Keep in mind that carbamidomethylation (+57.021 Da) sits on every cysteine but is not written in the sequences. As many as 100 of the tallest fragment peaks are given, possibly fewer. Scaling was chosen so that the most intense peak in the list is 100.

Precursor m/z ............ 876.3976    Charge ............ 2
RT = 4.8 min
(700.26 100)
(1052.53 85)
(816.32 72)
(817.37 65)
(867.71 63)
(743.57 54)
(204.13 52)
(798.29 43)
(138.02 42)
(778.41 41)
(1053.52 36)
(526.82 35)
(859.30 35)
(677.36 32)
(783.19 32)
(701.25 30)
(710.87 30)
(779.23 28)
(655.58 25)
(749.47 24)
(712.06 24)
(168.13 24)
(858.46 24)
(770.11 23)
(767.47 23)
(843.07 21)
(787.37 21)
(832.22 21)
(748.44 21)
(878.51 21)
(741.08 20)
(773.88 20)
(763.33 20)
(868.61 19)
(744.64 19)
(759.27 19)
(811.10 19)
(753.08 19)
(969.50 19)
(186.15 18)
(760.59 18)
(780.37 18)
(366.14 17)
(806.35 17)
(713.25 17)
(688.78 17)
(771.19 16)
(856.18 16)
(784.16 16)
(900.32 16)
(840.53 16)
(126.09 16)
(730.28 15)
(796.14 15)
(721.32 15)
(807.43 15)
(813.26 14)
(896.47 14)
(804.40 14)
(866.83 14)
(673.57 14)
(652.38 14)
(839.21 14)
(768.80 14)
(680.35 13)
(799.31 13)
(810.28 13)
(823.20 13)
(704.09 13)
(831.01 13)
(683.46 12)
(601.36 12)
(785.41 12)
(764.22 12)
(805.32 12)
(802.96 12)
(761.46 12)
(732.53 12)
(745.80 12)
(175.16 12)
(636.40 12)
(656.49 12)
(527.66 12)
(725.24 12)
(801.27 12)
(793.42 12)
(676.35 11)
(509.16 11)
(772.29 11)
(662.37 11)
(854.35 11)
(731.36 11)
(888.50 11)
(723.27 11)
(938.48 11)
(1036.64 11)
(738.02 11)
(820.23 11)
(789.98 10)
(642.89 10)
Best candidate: VTSCHDPGDVEHSRR (95%)
Modifications: only the fixed ones | Chemical formula: C69H110N26O26S | Precursor mass error: +0.1 ppm | Share of listed intensity explained: 21% | Backbone bonds with an ion: 4 of 14 | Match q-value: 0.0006 | Protein: Seizure protein 6 homolog (SEZ6, Q53EL9) | Location: 768-782 | Order not shown by the fragments: V1-D6, P7-G8, V10-R14
Explained peaks: {"175.16": "y1", "783.19": "y6", "1052.53": "y9", "526.82": "y9 2+", "700.26": "b6", "854.35": "b8", "969.50": "b9", "867.71": "p-H2O 2+", "701.25": "b6 isotope", "784.16": "y6 isotope", "1053.52": "y9 isotope"}

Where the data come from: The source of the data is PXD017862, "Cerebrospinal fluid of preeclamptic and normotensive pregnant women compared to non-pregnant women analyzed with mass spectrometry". The sample material stems from Homo sapiens. The sample: material: cerebrospinal fluid. Protease: trypsin. What were the spectra measured on? Orbitrap Fusion Lumos. Expect fragment mass errors of up to 0.5 m/z.